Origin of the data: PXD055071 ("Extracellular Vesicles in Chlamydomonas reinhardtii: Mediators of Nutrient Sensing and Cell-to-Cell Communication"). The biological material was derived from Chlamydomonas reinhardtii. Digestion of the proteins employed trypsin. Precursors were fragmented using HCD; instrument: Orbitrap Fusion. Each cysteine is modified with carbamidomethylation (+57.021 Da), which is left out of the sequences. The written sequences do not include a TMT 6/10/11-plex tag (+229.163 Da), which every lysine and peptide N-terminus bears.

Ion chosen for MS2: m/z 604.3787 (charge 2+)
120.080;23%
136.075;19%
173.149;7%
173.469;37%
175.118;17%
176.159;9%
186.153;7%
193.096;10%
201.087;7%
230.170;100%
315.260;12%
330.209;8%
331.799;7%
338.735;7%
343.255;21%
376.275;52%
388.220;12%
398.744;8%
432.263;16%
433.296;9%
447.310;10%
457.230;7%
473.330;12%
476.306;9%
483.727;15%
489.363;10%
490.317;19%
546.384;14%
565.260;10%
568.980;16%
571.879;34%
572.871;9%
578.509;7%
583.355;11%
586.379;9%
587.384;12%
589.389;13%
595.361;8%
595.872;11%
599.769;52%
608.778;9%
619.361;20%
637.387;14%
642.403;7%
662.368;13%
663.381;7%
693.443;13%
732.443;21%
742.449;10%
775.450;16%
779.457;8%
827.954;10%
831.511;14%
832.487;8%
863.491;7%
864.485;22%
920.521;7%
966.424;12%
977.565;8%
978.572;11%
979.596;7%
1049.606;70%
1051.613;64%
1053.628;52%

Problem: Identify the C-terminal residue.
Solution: Lysine (K)

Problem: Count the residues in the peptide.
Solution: The peptide is 7 residues long.

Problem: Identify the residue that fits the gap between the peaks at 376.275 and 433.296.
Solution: The two peaks differ by 57.021; this matches glycine (G), residue mass 57.021.

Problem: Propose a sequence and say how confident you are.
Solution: FVLGEGK
ID confidence: 95%
Runners-up: n/a

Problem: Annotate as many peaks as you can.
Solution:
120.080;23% immonium F
136.075;19% unassigned
173.149;7% unassigned
173.469;37% unassigned
175.118;17% unassigned
176.159;9% unassigned
186.153;7% unassigned
193.096;10% unassigned
201.087;7% unassigned
230.170;100% tag ion
315.260;12% unassigned
330.209;8% unassigned
331.799;7% unassigned
338.735;7% unassigned
343.255;21% unassigned
376.275;52% y1
388.220;12% unassigned
398.744;8% unassigned
432.263;16% unassigned
433.296;9% y2
447.310;10% unassigned
457.230;7% unassigned
473.330;12% unassigned
476.306;9% b2
483.727;15% unassigned
489.363;10% unassigned
490.317;19% unassigned
546.384;14% unassigned
565.260;10% unassigned
568.980;16% unassigned
571.879;34% unassigned
572.871;9% unassigned
578.509;7% unassigned
583.355;11% unassigned
586.379;9% unassigned
587.384;12% unassigned
589.389;13% b3
595.361;8% unassigned
595.872;11% unassigned
599.769;52% unassigned
608.778;9% unassigned
619.361;20% y4
637.387;14% unassigned
642.403;7% unassigned
662.368;13% unassigned
663.381;7% unassigned
693.443;13% unassigned
732.443;21% y5
742.449;10% unassigned
775.450;16% b5
779.457;8% unassigned
827.954;10% unassigned
831.511;14% y6
832.487;8% unassigned
863.491;7% unassigned
864.485;22% unassigned
920.521;7% unassigned
966.424;12% unassigned
977.565;8% unassigned
978.572;11% unassigned
979.596;7% unassigned
1049.606;70% unassigned
1051.613;64% unassigned
1053.628;52% unassigned

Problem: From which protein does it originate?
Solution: peptidylprolyl isomerase (CHLRE_12g534700v5, A0A2K3D521), residues 130 to 136.

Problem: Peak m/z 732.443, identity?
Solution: Identity of m/z 732.443: y5 - the last 5 residues (LGEGK), charge 1+.